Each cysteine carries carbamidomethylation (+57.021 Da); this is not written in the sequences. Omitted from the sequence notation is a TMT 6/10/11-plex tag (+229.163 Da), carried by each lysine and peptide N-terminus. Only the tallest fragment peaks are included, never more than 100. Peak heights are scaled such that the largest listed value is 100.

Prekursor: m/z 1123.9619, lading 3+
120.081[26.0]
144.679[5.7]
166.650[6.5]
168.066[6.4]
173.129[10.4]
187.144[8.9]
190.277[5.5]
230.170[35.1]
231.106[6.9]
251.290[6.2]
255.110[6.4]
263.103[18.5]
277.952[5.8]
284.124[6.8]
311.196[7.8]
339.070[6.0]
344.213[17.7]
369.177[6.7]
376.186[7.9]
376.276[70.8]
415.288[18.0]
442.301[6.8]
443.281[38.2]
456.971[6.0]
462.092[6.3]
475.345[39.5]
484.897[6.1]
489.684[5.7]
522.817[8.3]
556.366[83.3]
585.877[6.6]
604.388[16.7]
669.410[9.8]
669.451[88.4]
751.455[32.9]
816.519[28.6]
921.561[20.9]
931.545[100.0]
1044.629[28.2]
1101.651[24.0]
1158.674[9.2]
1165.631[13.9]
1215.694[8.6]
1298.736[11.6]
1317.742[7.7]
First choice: NVLIFDLGGGTFDVSILTIEDGIFEVK
How sure: confident
Precursor error: +3.4 ppm | Explained intensity: 82% | Bonds covered: 16 of 26 | Neutral mass: 3368.864 Da | Residues the ladder does not order: T11-I19, E20-D21, G22-I23
Explained peaks: F immonium (120.08), whole tag (230.17), int(FD) (263.10), b1 (344.21), int(IFD) (376.19), y1 (376.28), a2 (415.29), b2 (443.28), y2 (475.35), b3 (556.37), y3 (604.39), b4 (669.45), y4 (751.46), b5 (816.52), y6 (921.56), b6 (931.55), b7 (1044.63), b8 (1101.65), b9 (1158.67), y8 (1165.63), b10 (1215.69), b11-H2O (1298.74)

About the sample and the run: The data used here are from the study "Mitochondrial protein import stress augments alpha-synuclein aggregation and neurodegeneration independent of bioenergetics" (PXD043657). Taxonomy: Mus musculus. Sample conditions: material: spinal cord, Triton X-100 insoluble fraction; extract: 0.5% Triton X-100 insoluble fraction. The proteins had been digested by trypsin. Acquisition was done on Orbitrap Fusion Lumos.